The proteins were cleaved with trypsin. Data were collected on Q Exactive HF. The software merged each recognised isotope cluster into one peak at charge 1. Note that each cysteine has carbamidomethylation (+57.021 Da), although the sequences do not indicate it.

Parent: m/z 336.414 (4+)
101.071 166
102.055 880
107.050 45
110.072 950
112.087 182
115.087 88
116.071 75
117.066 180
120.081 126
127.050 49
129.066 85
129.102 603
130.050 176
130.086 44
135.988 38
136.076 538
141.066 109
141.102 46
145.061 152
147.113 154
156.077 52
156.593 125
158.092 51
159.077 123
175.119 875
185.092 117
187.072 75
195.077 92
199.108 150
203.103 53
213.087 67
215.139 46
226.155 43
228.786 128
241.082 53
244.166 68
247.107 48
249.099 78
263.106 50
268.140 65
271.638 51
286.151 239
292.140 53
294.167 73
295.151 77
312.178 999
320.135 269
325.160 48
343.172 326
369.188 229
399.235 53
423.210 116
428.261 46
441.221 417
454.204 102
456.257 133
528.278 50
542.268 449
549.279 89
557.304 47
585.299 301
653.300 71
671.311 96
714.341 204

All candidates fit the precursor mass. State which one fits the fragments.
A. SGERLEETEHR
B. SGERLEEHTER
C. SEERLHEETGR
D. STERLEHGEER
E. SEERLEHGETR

A. Matched b and y ions per candidate: 8 for A, 5 for B, 1 for C, 1 for D and 1 for E.

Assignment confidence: very high, 99%
Assignments: immonium E = 102.06 | immonium H = 110.07 | immonium R-NH3 = 112.09 | a2 = 117.07 | b2-H2O = 127.05 | b2 = 145.06 | y2(2+) = 156.59 | y1-NH3 = 158.09 | internal GE-CO = 159.08 | y1 = 175.12 | internal GE = 187.07 | y8(4+) = 268.14 | y4(2+) = 271.64 | internal ER = 286.15 | y2-H2O = 294.17 | y2-NH3 = 295.15 | y2 = 312.18 | internal GER-H2O = 325.16 | internal GER = 343.17 | internal ERL = 399.24 | y3-H2O = 423.21 | y3 = 441.22 | internal GERL = 456.26 | internal ERLE = 528.28 | y4 = 542.27 | y5-H2O = 653.30 | y5 = 671.31